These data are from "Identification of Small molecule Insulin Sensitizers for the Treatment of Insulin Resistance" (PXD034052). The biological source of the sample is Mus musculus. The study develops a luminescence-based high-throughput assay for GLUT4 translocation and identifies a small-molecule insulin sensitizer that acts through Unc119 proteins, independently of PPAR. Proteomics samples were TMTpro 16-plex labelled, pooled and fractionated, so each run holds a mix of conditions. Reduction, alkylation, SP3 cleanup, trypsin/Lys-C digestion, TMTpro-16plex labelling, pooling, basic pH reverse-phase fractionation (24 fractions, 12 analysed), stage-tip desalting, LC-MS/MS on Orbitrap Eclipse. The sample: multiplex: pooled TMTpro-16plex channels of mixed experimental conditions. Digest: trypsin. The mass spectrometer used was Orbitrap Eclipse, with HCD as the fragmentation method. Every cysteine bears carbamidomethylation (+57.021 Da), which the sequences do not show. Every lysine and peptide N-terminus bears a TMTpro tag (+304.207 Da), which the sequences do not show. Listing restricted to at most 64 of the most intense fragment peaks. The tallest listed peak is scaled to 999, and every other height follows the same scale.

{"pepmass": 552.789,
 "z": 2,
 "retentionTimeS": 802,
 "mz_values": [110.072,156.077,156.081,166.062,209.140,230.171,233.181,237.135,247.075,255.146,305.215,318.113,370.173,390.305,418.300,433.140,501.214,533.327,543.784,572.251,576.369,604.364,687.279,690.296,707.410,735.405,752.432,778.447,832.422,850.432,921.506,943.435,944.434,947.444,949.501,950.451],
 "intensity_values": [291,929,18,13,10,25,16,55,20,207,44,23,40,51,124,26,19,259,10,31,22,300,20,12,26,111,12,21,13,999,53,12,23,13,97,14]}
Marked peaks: 156.08 = y1, 255.15 = y2, 370.17 = y3, 501.21 = y4, 572.25 = y5, 687.28 = y6, 418.30 = b1, 533.33 = b2, 604.36 = b3, 735.41 = b4, 850.43 = b5, 949.50 = b6, 237.14 = y2-H2O, 832.42 = b5-H2O, 390.31 = a1, 576.37 = a3, 707.41 = a4, 921.51 = a6, 543.78 = parent-H2O^2, 247.08 = int. MD, 318.11 = int. DAM, 433.14 = int. DAMD, 110.07 = imm(H), 305.22 = whole tag
Proposed peptide: IDAMDVH (prob. 0.99)
PTMs: only the fixed ones; Formula: C41[13C]7H78N10[15N]2O15S; Calculated monoisotopic mass: 1103.5606 Da; Bonds covered: 6 of 6; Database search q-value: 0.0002; Source protein: Prolow-density lipoprotein receptor-related protein 1 (Lrp1, Q91ZX7); Position in protein: 3903-3909; Taxon: Mus musculus; Cleavage: one end was not made by the enzyme